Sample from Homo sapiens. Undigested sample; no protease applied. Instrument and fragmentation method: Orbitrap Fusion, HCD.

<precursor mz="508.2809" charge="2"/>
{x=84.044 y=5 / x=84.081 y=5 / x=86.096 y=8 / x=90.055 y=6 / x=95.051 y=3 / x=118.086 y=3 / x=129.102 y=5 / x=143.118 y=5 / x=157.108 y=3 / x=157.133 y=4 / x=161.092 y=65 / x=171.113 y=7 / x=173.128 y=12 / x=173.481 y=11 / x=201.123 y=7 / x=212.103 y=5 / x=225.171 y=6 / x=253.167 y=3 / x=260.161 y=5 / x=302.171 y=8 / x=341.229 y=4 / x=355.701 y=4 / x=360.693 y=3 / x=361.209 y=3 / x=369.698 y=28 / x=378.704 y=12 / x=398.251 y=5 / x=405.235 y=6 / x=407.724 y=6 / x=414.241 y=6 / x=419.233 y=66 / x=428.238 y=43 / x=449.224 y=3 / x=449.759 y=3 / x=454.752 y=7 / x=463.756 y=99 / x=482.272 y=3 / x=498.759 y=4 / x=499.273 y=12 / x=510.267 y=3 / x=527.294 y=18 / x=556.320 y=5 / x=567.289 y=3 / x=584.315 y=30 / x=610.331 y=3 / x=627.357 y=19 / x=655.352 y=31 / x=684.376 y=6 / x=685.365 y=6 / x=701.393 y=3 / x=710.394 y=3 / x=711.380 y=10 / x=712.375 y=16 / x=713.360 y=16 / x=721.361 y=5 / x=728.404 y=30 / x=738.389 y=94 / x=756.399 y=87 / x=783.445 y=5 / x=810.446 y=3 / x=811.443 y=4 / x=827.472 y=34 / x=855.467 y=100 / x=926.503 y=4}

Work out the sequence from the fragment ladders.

The precursor sits at m/z 508.2809 with charge 2+, so the neutral mass is 1014.547 Da.

The y series goes from the C-terminus, and its starting value is water plus a proton (19.018):
y1 90.055: +71.037 = A
y2 161.092: +71.037 = A
y3 260.161: +99.069 = V
y4 361.209: +101.048 = T
MH+ exceeds the last y ion by 654.35, corresponding to an unresolved gap

b ladder from the N-terminus, baseline proton = 1.007:
b ion 341.229: +340.222 = an unresolved gap
b ion 398.251: +57.022 = G
b ion 527.294: +129.043 = E
b ion 584.315: +57.021 = G
b ion 655.352: +71.037 = A
b ion 756.399: +101.047 = T
b ion 855.467: +99.068 = V
b ion 926.503: +71.036 = A
Between the last b ion and the whole peptide (MH+ - H2O): 71.04 = A

Together the steps give [340.222 Da]GEGATVAA, with each open stretch written as its mass.

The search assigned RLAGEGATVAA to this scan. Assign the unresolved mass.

340.222 Da is RLA, whose residues add up to 340.222.
Calculated mass 1014.546 Da; observed 1014.547 Da.

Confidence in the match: 99%
Identified fragments: 90.055 y1+ | 161.092 y2+ | 260.161 y3+ | 361.209 y4+ | 341.229 b3+ | 398.251 b4+ | 527.294 b5+ | 584.315 b6+ | 655.352 b7+ | 756.399 b8+ | 378.704 b8++ | 855.467 b9+ | 428.238 b9++ | 926.503 b10+ | 463.756 b10++ | 253.167 b2-NH3+ | 510.267 b5-NH3+ | 567.289 b6-NH3+ | 738.389 b8-H2O+ | 369.698 b8-H2O++ | 419.233 b9-H2O++ | 454.752 b10-H2O++ | 556.320 a6+ | 627.357 a7+ | 728.404 a8+ | 827.472 a9+ | 499.273 p-H2O++ | 143.118 int VA-CO | 171.113 int VA | 173.128 int TV-CO | 201.123 int TV | 84.044 immonium E-H2O | 86.096 immonium L/I